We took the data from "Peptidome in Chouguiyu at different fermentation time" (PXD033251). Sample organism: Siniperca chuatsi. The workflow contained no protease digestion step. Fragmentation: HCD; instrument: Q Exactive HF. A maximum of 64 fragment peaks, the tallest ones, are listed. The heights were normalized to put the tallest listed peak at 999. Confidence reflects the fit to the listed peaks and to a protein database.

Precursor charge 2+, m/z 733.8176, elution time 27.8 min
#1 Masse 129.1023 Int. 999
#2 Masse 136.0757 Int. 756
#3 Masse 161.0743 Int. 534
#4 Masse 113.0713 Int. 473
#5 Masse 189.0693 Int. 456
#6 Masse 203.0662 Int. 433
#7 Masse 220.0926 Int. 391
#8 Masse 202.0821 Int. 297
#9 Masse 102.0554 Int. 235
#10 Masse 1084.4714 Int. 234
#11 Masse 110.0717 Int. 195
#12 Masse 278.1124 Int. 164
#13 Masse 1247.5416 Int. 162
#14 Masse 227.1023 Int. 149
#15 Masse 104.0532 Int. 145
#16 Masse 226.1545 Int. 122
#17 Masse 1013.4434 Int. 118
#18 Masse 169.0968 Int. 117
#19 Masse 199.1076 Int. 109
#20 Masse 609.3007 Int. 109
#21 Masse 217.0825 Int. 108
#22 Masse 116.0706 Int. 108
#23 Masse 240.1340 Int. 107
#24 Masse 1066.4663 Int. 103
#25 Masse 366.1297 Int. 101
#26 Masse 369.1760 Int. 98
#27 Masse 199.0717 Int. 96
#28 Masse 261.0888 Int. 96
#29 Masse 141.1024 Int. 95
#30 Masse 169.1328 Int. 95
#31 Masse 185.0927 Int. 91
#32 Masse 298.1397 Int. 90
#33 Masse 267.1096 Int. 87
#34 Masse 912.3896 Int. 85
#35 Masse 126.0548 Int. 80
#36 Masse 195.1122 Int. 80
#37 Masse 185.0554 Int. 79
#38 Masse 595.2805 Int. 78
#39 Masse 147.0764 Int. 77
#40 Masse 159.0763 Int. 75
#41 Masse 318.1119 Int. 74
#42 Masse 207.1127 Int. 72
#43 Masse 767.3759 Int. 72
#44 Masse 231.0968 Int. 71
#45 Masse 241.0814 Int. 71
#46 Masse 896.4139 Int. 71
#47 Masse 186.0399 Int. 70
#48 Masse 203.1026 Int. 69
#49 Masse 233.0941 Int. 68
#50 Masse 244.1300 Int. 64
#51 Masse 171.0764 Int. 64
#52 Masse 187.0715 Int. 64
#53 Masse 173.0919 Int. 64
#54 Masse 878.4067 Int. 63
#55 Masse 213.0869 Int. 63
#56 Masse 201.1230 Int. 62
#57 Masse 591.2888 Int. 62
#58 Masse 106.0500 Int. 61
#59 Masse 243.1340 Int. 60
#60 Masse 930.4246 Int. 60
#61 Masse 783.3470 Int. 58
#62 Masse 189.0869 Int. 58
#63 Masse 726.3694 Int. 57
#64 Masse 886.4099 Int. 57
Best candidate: GMESAGIHETAYNS
Confidence: 99%
Mods: none | Chemical formula: C60H91N17O24S | Theoretical neutral mass: 1465.6144 Da | Precursor error: +4.3 ppm | Bonds covered: 8 of 13 | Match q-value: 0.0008 | Precursor neutral mass: 1465.621 Da | Order taken from the database: G1-M2, S4-H8
Labelled peaks: 106.0500 -> y_1; 220.0926 -> y_2; 189.0693 -> b_2; 318.1119 -> b_3; 783.3470 -> b_8; 912.3896 -> b_9; 1013.4434 -> b_10; 1084.4714 -> b_11; 1247.5416 -> b_12; 202.0821 -> y_2-H2O; 203.0662 -> y_2-NH3; 366.1297 -> y_3-NH3; 1066.4663 -> b_11-H2O; 161.0743 -> a_2; 159.0763 -> int(SA); 173.0919 -> int(TA); 189.0869 -> int(ES-CO); 199.0717 -> int(ES-H2O); 203.1026 -> int(ET-CO); 213.0869 -> int(ET-H2O); 217.0825 -> int(ES); 231.0968 -> int(ET); 233.0941 -> int(ME-CO); 261.0888 -> int(ME); 267.1096 -> int(HE); 278.1124 -> int(YN); 102.0554 -> immonium E; 104.0532 -> immonium M; 110.0717 -> immonium H; 136.0757 -> immonium Y